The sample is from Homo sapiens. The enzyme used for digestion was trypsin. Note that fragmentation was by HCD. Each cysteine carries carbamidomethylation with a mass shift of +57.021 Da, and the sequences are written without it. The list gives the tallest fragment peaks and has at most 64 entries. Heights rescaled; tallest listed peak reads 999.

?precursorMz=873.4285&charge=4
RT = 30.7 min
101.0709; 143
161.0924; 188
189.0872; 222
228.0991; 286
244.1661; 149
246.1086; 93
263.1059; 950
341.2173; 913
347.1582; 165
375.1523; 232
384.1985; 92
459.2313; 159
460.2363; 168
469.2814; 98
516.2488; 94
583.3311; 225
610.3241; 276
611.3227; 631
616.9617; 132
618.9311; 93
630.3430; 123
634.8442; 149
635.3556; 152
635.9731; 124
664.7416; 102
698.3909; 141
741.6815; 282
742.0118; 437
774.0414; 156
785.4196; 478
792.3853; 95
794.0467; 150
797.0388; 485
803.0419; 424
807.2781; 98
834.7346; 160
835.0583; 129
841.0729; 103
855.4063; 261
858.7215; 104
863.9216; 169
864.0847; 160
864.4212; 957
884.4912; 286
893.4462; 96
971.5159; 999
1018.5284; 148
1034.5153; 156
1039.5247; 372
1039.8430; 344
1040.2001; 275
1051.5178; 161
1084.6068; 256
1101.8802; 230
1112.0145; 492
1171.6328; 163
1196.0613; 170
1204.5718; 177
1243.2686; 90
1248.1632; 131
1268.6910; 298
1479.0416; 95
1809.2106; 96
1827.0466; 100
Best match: STGEPLGHVPARM(ox)ETTHSFGNPSISVSTQQPPK
Conf.: 0.90
Modifications: oxidation on M13
Share of listed intensity explained: 47%
Cleavages seen: 13 of 32
Precursor neutral mass: 3489.685 Da
Peaks accounted for: [(101.0709, "imm. Q"), (161.0924, "a2"), (189.0872, "b2"), (228.0991, "b3-H2O"), (244.1661, "y2"), (246.1086, "b3"), (341.2173, "y3"), (347.1582, "a4"), (375.1523, "b4"), (384.1985, "y7-H2O++"), (469.2814, "y4"), (634.8442, "y12++"), (698.3909, "y6"), (741.6815, "b21+++"), (742.0118, "b21+++ M+1"), (774.0414, "b22+++"), (785.4196, "y7"), (803.0419, "b23+++"), (884.4912, "y8"), (971.5159, "y9"), (1039.5247, "y29+++"), (1084.6068, "y10"), (1112.0145, "b21++"), (1171.6328, "y11"), (1268.6910, "y12")]